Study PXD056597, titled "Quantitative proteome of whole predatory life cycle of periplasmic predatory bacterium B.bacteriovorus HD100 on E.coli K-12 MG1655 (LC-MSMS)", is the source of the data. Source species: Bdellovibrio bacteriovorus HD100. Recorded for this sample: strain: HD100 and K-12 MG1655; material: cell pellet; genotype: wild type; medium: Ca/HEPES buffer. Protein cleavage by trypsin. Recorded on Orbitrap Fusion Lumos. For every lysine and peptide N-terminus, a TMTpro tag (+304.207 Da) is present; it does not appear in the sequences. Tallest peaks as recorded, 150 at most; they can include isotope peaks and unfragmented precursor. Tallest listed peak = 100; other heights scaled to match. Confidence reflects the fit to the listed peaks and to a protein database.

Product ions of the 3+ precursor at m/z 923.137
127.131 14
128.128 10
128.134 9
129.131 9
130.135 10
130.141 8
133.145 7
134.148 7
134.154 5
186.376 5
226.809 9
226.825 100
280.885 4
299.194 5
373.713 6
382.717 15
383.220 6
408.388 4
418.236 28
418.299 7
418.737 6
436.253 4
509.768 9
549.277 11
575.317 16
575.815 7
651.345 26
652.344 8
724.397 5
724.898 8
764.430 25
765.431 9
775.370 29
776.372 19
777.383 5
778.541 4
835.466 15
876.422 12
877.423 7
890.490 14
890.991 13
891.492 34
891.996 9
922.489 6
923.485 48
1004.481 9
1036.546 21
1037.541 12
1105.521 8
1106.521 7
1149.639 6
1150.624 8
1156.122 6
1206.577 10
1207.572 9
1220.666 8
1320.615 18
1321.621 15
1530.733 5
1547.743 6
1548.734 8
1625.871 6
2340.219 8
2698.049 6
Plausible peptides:
- MNTIASNIANINTTQTPEGGPYR	high
Modified residues: only the fixed ones
Monoisotopic mass: 2766.3931 Da
Explained intensity: 49%
From protein: Flagellar basal-body rod protein FlgC (flgC, Q6MHX8)
Taxon: Bdellovibrio bacteriovorus
Matched peaks:
  549.277 y5
  775.370 y7
  876.422 y8
  1004.481 y9
  1105.521 y10
  1206.577 y11
  1320.615 y12
  1547.743 y14
  436.253 b1
  651.345 b3
  764.430 b4
  835.466 b5
  1036.546 b7
  1149.639 b8
  1220.666 b9
  1530.733 y14-NH3
  127.131 reporter
  128.128 reporter
  128.134 reporter
  129.131 reporter
  130.135 reporter
  130.141 reporter
  133.145 reporter
  134.148 reporter
  134.154 reporter
  652.344 b3 13C
  765.431 b4 13C
  776.372 y7 13C
  877.423 y8 13C
  1037.541 b7 13C
  1106.521 y10 13C
  1207.572 y11 13C
  1321.621 y12 13C
  1548.734 y14 13C